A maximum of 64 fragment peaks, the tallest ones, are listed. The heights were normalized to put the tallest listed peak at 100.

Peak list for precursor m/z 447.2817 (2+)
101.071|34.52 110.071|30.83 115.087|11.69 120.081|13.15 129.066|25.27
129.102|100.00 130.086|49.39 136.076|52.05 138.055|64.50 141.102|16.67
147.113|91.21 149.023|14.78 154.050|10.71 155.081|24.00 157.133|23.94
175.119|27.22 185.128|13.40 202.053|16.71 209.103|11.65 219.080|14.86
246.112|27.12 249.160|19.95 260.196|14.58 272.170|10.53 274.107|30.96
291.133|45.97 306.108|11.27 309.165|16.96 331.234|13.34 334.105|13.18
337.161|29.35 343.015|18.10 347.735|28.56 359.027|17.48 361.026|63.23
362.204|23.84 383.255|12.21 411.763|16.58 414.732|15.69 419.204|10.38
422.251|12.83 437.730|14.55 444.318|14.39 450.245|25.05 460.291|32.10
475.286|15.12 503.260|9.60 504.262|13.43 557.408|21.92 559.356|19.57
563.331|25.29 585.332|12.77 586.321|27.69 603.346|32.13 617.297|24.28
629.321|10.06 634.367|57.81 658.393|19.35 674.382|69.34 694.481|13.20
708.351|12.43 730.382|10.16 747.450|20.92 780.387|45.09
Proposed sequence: AGAHIIALK
Chance of being right: 0.99
PTMs: none
Theoretical neutral mass: 892.5494 Da
Mass error: -0.7 ppm
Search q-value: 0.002
Neutral mass: 892.549 Da
Residues whose order the peaks leave open: none
Assigned peaks: 147.113 y1, 260.196 y2, 331.234 y3, 444.318 y4, 347.735 y6++, 383.255 y7++, 411.763 y8++, 129.066 b2, 337.161 b4, 450.245 b5, 563.331 b6, 634.367 b7, 747.450 b8, 129.102 y1-H2O, 130.086 y1-NH3, 101.071 a2, 309.165 a4, 422.251 a5, 110.071 imm(H)

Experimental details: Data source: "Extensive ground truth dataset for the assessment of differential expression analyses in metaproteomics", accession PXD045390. The peptides result from digestion with trypsin. Instrument = Orbitrap Exploris 480; fragmentation = HCD.